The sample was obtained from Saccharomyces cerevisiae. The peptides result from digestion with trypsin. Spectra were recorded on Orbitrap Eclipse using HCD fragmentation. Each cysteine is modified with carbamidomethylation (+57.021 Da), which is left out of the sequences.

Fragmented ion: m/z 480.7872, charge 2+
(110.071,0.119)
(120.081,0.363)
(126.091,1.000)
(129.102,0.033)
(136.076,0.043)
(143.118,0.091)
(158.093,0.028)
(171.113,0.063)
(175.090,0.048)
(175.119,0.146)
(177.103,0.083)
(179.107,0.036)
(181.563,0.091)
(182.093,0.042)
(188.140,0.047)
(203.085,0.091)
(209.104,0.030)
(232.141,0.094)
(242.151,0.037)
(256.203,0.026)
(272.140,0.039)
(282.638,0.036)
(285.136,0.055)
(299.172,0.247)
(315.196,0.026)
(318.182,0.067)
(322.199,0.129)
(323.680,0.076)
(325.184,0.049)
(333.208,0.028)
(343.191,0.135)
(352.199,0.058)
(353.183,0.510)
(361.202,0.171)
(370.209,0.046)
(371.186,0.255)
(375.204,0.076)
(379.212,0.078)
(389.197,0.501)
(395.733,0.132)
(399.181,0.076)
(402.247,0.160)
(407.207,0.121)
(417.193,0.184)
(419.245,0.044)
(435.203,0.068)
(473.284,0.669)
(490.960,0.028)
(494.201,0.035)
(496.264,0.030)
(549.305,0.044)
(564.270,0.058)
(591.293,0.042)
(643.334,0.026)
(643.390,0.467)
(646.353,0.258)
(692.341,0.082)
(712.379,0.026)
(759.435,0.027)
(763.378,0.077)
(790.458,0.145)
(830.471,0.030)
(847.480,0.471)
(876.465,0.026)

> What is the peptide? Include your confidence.
LGFK(ac)AK(ac)GR (prob. 90%)

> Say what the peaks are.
{"imm F": 120.08, "imm K(ac)-NH3": 126.09, "a(2)": 143.12, "y(1)-NH3": 158.09, "b(2)": 171.11, "y(1)": 175.12, "y(2)": 232.14, "internal-AK(ac)G": 299.17, "b(3)": 318.18, "y(5)^2": 322.20, "internal-GFK(ac)": 375.20, "y(6)^2": 395.73, "y(3)": 402.25, "y(4)": 473.28, "y(5)": 643.39, "y(6)": 790.46, "y(7)": 847.48}

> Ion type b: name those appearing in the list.
b2 and b3.

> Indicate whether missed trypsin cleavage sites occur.
The peptide contains none.